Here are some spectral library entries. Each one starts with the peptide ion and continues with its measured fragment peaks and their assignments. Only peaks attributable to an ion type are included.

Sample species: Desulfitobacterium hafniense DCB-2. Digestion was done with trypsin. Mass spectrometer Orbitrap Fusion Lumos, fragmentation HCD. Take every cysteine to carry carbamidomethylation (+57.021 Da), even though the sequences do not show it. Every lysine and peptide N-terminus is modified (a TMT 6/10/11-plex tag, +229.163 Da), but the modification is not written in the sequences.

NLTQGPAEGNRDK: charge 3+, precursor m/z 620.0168
m/z:186.089, i:7, annotation:internal QG
m/z:230.172, i:100, annotation:cleaved tag
m/z:316.221, i:13, annotation:a1
m/z:344.216, i:48, annotation:b1
m/z:376.279, i:43, annotation:y1
m/z:409.741, i:26, annotation:y5 2+
m/z:429.306, i:18, annotation:a2
m/z:457.301, i:32, annotation:b2
m/z:491.307, i:21, annotation:y2
m/z:540.339, i:12, annotation:b3-H2O
m/z:558.309, i:6, annotation:y8 2+
m/z:558.350, i:24, annotation:b3
m/z:586.820, i:12, annotation:y9 2+
m/z:614.343, i:10, annotation:precursor-NH3 3+
m/z:630.382, i:7, annotation:y3-NH3
m/z:650.849, i:6, annotation:y10 2+
m/z:651.351, i:7, annotation:y10 2+ isotope
m/z:668.398, i:7, annotation:b4-H2O
m/z:686.409, i:20, annotation:b4
m/z:701.373, i:16, annotation:y11 2+
m/z:726.407, i:7, annotation:b5-NH3
m/z:741.883, i:6, annotation:b12 2+
m/z:742.386, i:7, annotation:b12 2+ isotope
m/z:743.431, i:48, annotation:b5
m/z:757.915, i:7, annotation:y12 2+
m/z:758.417, i:9, annotation:y12 2+ isotope
m/z:801.447, i:17, annotation:y5-NH3
m/z:818.473, i:8, annotation:y5
m/z:911.523, i:9, annotation:b7
m/z:930.492, i:8, annotation:y6-NH3
m/z:1040.563, i:7, annotation:b8
m/z:1115.609, i:13, annotation:y8
m/z:1155.604, i:7, annotation:y9-NH3
m/z:1172.630, i:20, annotation:y9
m/z:1283.664, i:6, annotation:y10-NH3
m/z:1300.688, i:7, annotation:y10
m/z:1401.739, i:6, annotation:y11
Assignment confidence: confident, 99%

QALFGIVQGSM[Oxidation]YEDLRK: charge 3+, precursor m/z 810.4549
m/z:120.082, i:11, annotation:F immonium
m/z:136.077, i:16, annotation:Y immonium
m/z:230.172, i:100, annotation:cleaved tag
m/z:323.238, i:24, annotation:y3 2+
m/z:330.238, i:7, annotation:a1
m/z:358.233, i:19, annotation:b1
m/z:376.279, i:30, annotation:y1
m/z:429.271, i:28, annotation:b2
m/z:542.356, i:23, annotation:b3
m/z:645.468, i:19, annotation:y3
m/z:661.430, i:7, annotation:a4
m/z:689.424, i:16, annotation:b4
m/z:746.447, i:50, annotation:b5
m/z:789.122, i:9, annotation:precursor-CH4SO 3+
m/z:831.533, i:8, annotation:a6
m/z:859.532, i:25, annotation:b6
m/z:872.509, i:8, annotation:y5-NH3
m/z:958.603, i:8, annotation:b7
Assignment confidence: confident, 99%

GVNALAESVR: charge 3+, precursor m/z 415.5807
m/z:102.056, i:2, annotation:E immonium
m/z:157.135, i:4, annotation:internal AL-CO
m/z:158.094, i:9, annotation:y1-NH3
m/z:159.114, i:11, annotation:internal SV-CO
m/z:173.094, i:6, annotation:internal AE-CO
m/z:175.121, i:25, annotation:y1
m/z:185.130, i:3, annotation:internal AL
m/z:187.110, i:6, annotation:internal SV
m/z:199.073, i:2, annotation:internal ES-H2O
m/z:201.089, i:9, annotation:internal AE
m/z:217.084, i:2, annotation:internal ES
m/z:230.172, i:16, annotation:cleaved tag
m/z:257.163, i:7, annotation:y2-NH3
m/z:259.199, i:2, annotation:a1
m/z:270.111, i:7, annotation:internal AES-H2O
m/z:274.190, i:5, annotation:y2
m/z:287.195, i:13, annotation:b1
m/z:288.122, i:7, annotation:internal AES
m/z:343.212, i:1, annotation:y3-H2O
m/z:344.196, i:7, annotation:y3-NH3
m/z:358.269, i:12, annotation:a2
m/z:361.223, i:24, annotation:y3
m/z:386.264, i:29, annotation:b2
m/z:472.256, i:5, annotation:y4-H2O
m/z:472.313, i:14, annotation:a3
m/z:473.240, i:2, annotation:y4-NH3
m/z:490.267, i:21, annotation:y4
m/z:500.308, i:100, annotation:b3
m/z:543.294, i:3, annotation:y5-H2O
m/z:543.350, i:39, annotation:a4
m/z:544.278, i:2, annotation:y5-NH3
m/z:554.319, i:1, annotation:b4-NH3
m/z:561.304, i:60, annotation:y5
m/z:571.346, i:59, annotation:b4
m/z:656.434, i:2, annotation:a5
m/z:674.389, i:6, annotation:y6
m/z:684.431, i:4, annotation:b5
Assignment confidence: confident, 99%

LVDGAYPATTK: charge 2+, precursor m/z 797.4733
m/z:230.172, i:100, annotation:cleaved tag
m/z:315.262, i:18, annotation:a1
m/z:343.257, i:33, annotation:b1
m/z:376.280, i:24, annotation:y1
m/z:414.331, i:6, annotation:a2
m/z:442.326, i:10, annotation:b2
m/z:477.327, i:12, annotation:y2
m/z:557.354, i:34, annotation:b3
m/z:578.376, i:10, annotation:y3
m/z:614.377, i:14, annotation:b4
m/z:657.418, i:20, annotation:a5
m/z:685.413, i:30, annotation:b5
m/z:746.466, i:37, annotation:y5
m/z:820.486, i:10, annotation:a6
m/z:848.478, i:19, annotation:b6
m/z:909.530, i:7, annotation:y6
m/z:1037.590, i:10, annotation:y8
Assignment confidence: confident, 99%